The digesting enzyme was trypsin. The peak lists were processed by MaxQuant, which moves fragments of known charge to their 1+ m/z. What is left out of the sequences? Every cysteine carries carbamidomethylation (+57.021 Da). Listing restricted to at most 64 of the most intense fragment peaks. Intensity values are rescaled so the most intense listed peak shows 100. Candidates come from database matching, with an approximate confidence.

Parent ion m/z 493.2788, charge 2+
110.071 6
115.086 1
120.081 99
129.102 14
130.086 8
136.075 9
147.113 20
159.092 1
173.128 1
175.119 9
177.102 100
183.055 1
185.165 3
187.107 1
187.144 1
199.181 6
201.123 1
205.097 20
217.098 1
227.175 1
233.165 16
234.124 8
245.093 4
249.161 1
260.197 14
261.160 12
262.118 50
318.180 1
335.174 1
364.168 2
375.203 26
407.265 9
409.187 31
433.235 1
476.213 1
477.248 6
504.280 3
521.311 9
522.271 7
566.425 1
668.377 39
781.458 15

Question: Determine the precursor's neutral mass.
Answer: 984.543 Da, the result of (m/z minus 1.00728) times 2.

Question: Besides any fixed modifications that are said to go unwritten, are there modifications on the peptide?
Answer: No.

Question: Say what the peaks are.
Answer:
mz,ion
120.081,immonium F
129.102,y1-H2O
130.086,y1-NH3
147.113,y1
177.102,a2
205.097,b2
234.124,internal-FN-CO
260.197,y2
261.160,y4^2
262.118,internal-FN
318.180,b3
375.203,internal-IFN
407.265,y3
409.187,internal-FNF
504.280,y4-NH3
521.311,y4
522.271,internal-FIFN
668.377,y5
781.458,y6

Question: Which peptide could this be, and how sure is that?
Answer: GFIFNFIK (very high)

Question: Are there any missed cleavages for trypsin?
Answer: Missed cleavages: none.

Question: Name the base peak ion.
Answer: m/z 177.102 corresponds to a2, i.e. the first 2 residues (GF), charge 1+, minus CO.

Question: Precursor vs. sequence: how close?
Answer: Computed m/z 493.2789, giving -0.2 ppm error.